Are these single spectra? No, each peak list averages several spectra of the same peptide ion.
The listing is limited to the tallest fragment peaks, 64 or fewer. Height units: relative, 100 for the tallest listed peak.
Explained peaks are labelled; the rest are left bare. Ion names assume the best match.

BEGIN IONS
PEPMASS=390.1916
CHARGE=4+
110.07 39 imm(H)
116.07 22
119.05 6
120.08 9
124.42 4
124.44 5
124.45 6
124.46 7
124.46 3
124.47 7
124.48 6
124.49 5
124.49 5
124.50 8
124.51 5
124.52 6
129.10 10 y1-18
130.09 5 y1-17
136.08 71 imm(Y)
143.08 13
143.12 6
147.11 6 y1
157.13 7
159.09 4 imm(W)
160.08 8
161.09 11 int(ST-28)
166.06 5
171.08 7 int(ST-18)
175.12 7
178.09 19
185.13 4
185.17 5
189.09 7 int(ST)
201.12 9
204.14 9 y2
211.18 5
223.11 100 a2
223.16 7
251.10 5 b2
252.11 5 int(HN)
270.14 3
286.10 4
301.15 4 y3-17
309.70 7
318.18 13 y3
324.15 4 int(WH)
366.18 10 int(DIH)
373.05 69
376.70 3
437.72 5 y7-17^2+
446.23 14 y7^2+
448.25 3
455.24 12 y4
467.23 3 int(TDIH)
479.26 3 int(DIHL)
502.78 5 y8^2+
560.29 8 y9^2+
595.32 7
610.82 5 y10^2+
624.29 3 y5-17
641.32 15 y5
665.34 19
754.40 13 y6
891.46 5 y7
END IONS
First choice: SYSTDIHLWHNGK (0.99)
Mods: none
Molecular formula: C70H100N20O21
Bond coverage: 11 of 12

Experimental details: The sample was taken from Escherichia coli. Fragmented using HCD.